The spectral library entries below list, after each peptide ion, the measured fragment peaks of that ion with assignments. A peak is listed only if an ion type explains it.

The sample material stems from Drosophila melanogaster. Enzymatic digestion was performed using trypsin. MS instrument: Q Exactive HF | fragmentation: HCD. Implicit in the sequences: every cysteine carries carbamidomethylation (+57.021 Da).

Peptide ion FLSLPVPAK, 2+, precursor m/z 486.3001
120.0811 1000 "immonium F"
315.2030 873 "y3"
233.1651 717 "a2"
86.0970 698 "immonium L/I"
70.0659 370 "immonium P"
711.4401 347 "y7"
511.3239 293 "y5"
147.1130 227 "y1"
261.1592 215 "b2"
129.1026 144 "y1-H2O"
330.1808 97 "b3-H2O"
197.1287 94 "internal PV"
84.0813 91 "immonium K-NH3"
130.0863 88 "y1-NH3"
169.1335 85 "internal PV-CO"
298.1751 76 "y3-NH3"
72.0814 68 "immonium V"
624.4083 67 "y6"
348.1925 60 "b3"
169.0970 33 "internal PA"
218.1498 31 "y2"
297.1920 29 "y3-H2O"
201.1210 27 "y2-NH3"
294.1823 22 "internal PVP"
824.5215 21 "y8"
141.1019 21 "internal PA-CO"
256.1649 21 "y5++"
414.2720 18 "y4"
Posterior probability: 99%

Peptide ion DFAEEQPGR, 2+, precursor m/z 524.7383
235.1077 1000 "a2"
786.3748 502 "y7"
263.1024 322 "b2"
715.3371 294 "y6"
329.1926 289 "y3"
586.2941 261 "y5"
120.0810 223 "immonium F"
175.1194 166 "y1"
88.0400 163 "a1"
457.2513 140 "y4"
312.1668 104 "y3-NH3"
334.1406 83 "b3"
84.0449 66 "immonium E-H2O"
102.0552 50 "immonium E"
697.3260 50 "y6-H2O"
440.2283 48 "y4-NH3"
101.0717 36 "immonium Q"
Posterior probability: 99%

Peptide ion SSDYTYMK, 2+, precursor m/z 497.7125
147.0766 1000 "a2"
175.0719 573 "b2"
136.0758 465 "immonium Y"
278.1531 443 "y2"
147.1129 403 "y1"
129.1028 360 "y1-H2O"
130.0866 345 "y1-NH3"
157.0609 331 "b2-H2O"
820.3569 321 "y6"
705.3259 308 "y5"
542.2626 306 "y4"
441.2174 293 "y3"
84.0814 246 "immonium K-NH3"
272.0878 177 "b3-H2O"
104.0535 122 "immonium M"
74.0609 119 "immonium T"
290.0983 107 "b3"
907.3912 47 "y7"
Posterior probability: 99%